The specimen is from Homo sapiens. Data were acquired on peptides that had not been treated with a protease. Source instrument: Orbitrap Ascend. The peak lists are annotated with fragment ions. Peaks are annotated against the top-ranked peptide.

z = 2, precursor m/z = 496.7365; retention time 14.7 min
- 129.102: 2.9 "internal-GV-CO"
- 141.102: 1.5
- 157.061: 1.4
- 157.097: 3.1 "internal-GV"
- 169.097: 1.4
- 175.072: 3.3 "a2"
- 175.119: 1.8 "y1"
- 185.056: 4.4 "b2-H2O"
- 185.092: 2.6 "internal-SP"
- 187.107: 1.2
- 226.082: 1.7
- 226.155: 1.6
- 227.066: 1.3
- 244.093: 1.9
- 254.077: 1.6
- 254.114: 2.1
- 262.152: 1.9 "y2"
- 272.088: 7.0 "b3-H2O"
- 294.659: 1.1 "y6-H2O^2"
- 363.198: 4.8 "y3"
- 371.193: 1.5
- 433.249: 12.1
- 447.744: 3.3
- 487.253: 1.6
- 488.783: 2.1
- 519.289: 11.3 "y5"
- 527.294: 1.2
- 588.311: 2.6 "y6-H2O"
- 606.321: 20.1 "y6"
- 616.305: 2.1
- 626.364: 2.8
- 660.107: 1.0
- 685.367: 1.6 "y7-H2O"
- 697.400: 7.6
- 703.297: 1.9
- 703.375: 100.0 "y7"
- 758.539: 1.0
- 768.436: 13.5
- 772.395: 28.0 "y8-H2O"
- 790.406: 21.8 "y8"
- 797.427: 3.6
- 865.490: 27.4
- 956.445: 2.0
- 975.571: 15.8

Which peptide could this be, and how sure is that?
DSSPSGVTSR - firm